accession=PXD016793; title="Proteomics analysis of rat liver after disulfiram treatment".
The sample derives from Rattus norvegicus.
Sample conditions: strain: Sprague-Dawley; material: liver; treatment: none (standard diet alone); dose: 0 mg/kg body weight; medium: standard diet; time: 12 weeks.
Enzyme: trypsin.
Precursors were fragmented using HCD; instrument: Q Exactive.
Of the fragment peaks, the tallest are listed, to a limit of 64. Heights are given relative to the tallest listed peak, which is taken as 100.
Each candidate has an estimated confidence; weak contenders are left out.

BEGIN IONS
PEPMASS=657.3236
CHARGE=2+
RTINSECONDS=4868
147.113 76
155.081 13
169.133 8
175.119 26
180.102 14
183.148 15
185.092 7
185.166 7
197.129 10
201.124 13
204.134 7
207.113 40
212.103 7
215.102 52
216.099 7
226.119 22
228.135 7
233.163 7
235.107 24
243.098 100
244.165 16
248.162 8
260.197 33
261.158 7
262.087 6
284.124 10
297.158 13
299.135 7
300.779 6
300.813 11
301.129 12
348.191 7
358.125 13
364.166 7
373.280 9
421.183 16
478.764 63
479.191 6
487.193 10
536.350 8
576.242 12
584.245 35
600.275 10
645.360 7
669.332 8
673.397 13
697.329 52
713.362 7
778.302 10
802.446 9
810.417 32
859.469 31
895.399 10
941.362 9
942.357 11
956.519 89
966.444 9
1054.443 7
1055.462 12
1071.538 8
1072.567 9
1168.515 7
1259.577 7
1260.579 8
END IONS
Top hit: [Formyl]-DVDPGEHYIIK
P(correct): 80%
Assigned peaks:
y1: 147.113
y2: 260.197
y3: 373.280
y4: 536.350
y5: 673.397
y6: 802.446
y7: 859.469
y8: 956.519
y8++: 478.764
y9: 1071.538
b2: 243.098
b3: 358.125
b7: 778.302
b8: 941.362
b9: 1054.443
a2: 215.102
internal-PG: 155.081
internal-PGE: 284.124
internal-HY: 301.129
internal-PGEH: 421.183
internal-GEHY: 487.193
internal-PGEHY: 584.245
internal-PGEHYI: 697.329